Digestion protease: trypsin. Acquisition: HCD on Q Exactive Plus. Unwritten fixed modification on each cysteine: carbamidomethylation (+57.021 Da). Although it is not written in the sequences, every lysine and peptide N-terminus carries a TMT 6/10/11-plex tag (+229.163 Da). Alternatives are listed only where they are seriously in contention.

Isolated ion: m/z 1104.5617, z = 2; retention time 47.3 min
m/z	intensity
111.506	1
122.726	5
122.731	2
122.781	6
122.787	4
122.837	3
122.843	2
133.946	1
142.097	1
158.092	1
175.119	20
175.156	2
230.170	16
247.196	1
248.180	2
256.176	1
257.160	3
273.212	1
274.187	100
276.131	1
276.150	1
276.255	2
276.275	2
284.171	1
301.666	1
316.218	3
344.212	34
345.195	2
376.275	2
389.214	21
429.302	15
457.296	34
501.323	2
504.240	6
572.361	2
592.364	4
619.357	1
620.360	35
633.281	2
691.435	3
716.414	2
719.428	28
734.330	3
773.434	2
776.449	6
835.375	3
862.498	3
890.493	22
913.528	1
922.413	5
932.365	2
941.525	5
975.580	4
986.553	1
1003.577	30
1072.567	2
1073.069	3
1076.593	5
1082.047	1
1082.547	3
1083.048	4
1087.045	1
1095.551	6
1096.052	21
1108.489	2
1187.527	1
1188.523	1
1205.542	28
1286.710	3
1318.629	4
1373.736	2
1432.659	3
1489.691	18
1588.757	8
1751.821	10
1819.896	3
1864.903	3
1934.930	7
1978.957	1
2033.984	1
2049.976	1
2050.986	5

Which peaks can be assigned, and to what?
175.12 -> y1 +R | 274.19 -> y2 +V | 389.21 -> y3 +D | 504.24 -> y4 +D | 633.28 -> y5 +E | 734.33 -> y6 +T | 835.38 -> y7 +T | 922.41 -> y8 +S | 1108.49 -> y9 +W | 1205.54 -> y10 +P | 1318.63 -> y11 +L | 1432.66 -> y12 +N | 1489.69 -> y13 +G | 1588.76 -> y14 +V | 1751.82 -> y15 +Y | 1864.90 -> y16 +I | 344.21 -> b1 +N | 457.30 -> b2 +I | 620.36 -> b3 +Y | 719.43 -> b4 +V | 776.45 -> b5 +G | 890.49 -> b6 +N | 1003.58 -> b7 +L | 1286.71 -> b9 +PW | 1373.74 -> b10 +S | 1819.90 -> b14 | 1934.93 -> b15 +D | 2033.98 -> b16 +V | 158.09 -> y1-17 | 256.18 -> y2-18 | 257.16 -> y2-17 | 1187.53 -> y10-18 | 1188.52 -> y10-17 | 986.55 -> b7-17 | 316.22 -> a1 | 429.30 -> a2 | 592.36 -> a3 | 691.44 -> a4 | 862.50 -> a6 | 975.58 -> a7 | 1095.55 -> precursor-18^2 | 1096.05 -> precursor-17^2 | 230.17 -> tag ion

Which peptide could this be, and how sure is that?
{"NIYVGNLPWSTTEDDVR": "secure"}